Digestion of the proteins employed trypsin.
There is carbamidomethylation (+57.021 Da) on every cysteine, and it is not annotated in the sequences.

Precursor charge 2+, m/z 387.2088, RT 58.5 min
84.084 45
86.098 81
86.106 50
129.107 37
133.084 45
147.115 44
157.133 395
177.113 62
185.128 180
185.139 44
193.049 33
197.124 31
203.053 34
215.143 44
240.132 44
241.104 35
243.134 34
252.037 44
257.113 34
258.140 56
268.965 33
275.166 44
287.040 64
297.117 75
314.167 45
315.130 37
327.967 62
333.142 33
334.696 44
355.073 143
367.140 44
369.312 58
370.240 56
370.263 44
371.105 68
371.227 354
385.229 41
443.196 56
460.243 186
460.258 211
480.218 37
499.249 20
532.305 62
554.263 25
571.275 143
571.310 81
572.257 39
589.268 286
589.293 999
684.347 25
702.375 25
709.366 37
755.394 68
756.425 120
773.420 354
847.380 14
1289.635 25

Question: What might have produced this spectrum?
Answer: AIEGQQK
Conf.: good

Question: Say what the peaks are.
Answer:
imm L/I	86.098
y1	147.115
a2	157.133
b2	185.128
int IE	243.134
y2-NH3	258.140
y2	275.166
int EGQ-H2O	297.117
b3	314.167
int EGQ	315.130
y4	460.258
b5	499.249
y5-H2O	571.275
y5-NH3	572.257
y5	589.293
y6	702.375